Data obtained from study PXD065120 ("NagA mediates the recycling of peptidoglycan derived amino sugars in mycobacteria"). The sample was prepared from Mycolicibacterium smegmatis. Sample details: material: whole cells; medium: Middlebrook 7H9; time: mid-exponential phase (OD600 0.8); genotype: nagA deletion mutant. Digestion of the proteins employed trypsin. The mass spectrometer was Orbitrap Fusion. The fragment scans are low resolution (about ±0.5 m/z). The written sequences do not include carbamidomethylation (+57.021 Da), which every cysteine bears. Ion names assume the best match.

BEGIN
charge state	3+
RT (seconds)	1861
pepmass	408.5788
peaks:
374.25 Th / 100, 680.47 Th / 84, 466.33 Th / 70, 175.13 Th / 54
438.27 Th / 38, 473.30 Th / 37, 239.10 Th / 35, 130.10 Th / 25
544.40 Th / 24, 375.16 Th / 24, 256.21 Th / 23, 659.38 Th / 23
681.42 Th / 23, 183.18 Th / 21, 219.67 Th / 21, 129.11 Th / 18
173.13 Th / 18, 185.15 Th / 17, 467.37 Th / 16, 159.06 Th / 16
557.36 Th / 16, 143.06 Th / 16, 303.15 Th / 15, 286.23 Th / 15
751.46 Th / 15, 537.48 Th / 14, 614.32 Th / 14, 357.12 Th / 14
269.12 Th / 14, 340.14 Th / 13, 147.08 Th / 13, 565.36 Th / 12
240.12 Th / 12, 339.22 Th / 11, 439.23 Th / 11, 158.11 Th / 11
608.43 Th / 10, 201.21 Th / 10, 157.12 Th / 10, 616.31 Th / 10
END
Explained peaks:
- y1 +R, 175.13
- y2 +Q, 303.15
- y3 +A, 374.25
- y4 +V, 473.30
- y5 +A, 544.40
- y6 +D, 659.38
- b2 +VR, 256.21
- b4 +PI, 466.33
- b5 +V, 565.36
- b6 +D, 680.47
- b7 +A, 751.46
- y1-H2O, 157.12
- y1-NH3, 158.11
- y3 iso1, 375.16
- b4 iso1, 467.37
- b6 iso1, 681.42
First choice: VRPIVDAVAQR (very high)
Error: -0.0 ppm | Intensity explained: 57% | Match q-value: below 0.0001 | Observed mass: 1222.715 Da